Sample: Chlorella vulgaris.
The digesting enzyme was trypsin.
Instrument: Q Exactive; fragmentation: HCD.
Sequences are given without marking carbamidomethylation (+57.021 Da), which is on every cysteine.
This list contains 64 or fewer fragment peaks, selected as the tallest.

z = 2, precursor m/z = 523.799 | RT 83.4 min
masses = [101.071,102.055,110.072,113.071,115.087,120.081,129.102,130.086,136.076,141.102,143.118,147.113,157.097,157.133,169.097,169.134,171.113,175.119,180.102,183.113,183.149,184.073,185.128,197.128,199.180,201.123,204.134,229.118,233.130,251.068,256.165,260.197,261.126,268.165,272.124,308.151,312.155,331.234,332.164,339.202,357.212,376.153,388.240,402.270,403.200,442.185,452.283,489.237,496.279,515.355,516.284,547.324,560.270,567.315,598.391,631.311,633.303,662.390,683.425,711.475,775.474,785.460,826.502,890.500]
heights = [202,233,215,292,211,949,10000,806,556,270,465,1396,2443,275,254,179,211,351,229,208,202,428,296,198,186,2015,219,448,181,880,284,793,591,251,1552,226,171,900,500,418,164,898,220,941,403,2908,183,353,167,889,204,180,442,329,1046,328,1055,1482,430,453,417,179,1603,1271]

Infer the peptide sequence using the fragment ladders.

A neutral mass of 1045.583 Da follows from the precursor at m/z 523.799 with charge 2+.

Reading from the C-terminal end, the y series starts at water plus a proton (19.018):
y1 147.113: +128.095 = K
y2 260.197: +113.084 = L/I
y3 331.234: +71.037 = A
y4 402.270: +71.036 = A
y5 515.355: +113.085 = L/I
y6 662.390: +147.035 = M(+15.99)
y7 775.474: +113.084 = L/I
y8 890.500: +115.026 = D
Subtracting the last y ion from MH+: 156.09 = a mass that would fit R, or G + V

Beginning at a proton (1.007), read the b ions from the N-terminus:
b 157.097: +156.090 = a mass that would fit R, or G + V
b 272.124: +115.027 = D

These singly charged ions give only part of the sequence: (156.090 Da)DLM(ox)LAALK. I and L are not distinguished.

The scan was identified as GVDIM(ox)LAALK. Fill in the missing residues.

Gap 156.090 -> GV (156.090)
The whole peptide comes to 1045.584 Da, against 1045.583 measured.

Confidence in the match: 0.99
Interpreted peaks:
a2	129.10
y1-NH3	130.09
y1	147.11
b2	157.10
int(LA-CO)	157.13
int(LA)	185.13
int(DI-CO)	201.12
int(DI)	229.12
int(IM(ox)-CO)	233.13
int(LAA)	256.17
y2	260.20
int(IM(ox))	261.13
b3	272.12
y3	331.23
int(M(ox)LA)	332.16
int(DIM(ox))	376.15
y7++	388.24
y4	402.27
int(M(ox)LAA)	403.20
int(DIM(ox)L)	489.24
y5	515.36
y6-CH4SO	598.39
y6	662.39
y7-CH4SO	711.48
y7	775.47
y8-CH4SO	826.50
y8	890.50